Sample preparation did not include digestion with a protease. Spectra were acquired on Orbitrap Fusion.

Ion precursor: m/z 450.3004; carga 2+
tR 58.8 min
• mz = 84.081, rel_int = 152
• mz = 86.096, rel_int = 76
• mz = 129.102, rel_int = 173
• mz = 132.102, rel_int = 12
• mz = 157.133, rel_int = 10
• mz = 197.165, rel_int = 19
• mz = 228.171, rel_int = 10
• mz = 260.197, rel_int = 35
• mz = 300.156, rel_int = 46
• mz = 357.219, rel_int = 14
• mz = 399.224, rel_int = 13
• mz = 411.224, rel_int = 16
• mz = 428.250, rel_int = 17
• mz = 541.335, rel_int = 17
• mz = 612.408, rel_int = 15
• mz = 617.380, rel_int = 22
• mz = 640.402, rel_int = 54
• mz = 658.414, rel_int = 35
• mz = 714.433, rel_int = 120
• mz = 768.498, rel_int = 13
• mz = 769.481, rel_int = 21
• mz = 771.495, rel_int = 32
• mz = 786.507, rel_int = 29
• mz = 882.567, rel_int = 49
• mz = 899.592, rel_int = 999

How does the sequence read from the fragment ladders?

Precursor m/z 450.3004 at 2+ works out to 898.586 Da neutral mass.

y ladder (C-terminus first), start = water + proton (19.018):
y1 132.102: +113.084 = L/I
y2 260.197: +128.095 = K
y? 658.414: +398.217 = a stretch of undetermined residues
y? 771.495: +113.081 = L/I
From the last y ion to the intact peptide (MH+): 128.10 = K

b-ion series, N-terminus onward, starting at 1.007 (a proton):
b? 428.250: +427.243 = a stretch of undetermined residues
b? 541.335: +113.085 = L/I
b? 640.402: +99.067 = V
b? 768.498: +128.096 = K
From the final b ion to the full peptide (MH+, water subtracted): 113.08 = L/I

Across the two ladders, b 428.250 to the complement of y 658.414: 186.06 = a gap that fits W, or A + D, or E + G (order open)

That gives KL[186.06 Da]LVKL; these steps do not settle the rest. L stands for leucine or isoleucine, which have the same mass.

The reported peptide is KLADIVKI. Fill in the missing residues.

Gap 186.06 -> AD (186.064)
Total: 898.585 Da calculated, 898.586 Da from the precursor.

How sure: 99%
Peak annotations: 84.081 -> K-NH3 immonium; 86.096 -> L/I immonium; 132.102 -> y1+; 260.197 -> y2+; 411.224 -> b4-NH3+; 428.250 -> b4+; 541.335 -> b5+; 612.408 -> a6+; 640.402 -> b6+; 658.414 -> y6+; 768.498 -> b7+; 771.495 -> y7+; 899.592 -> parent+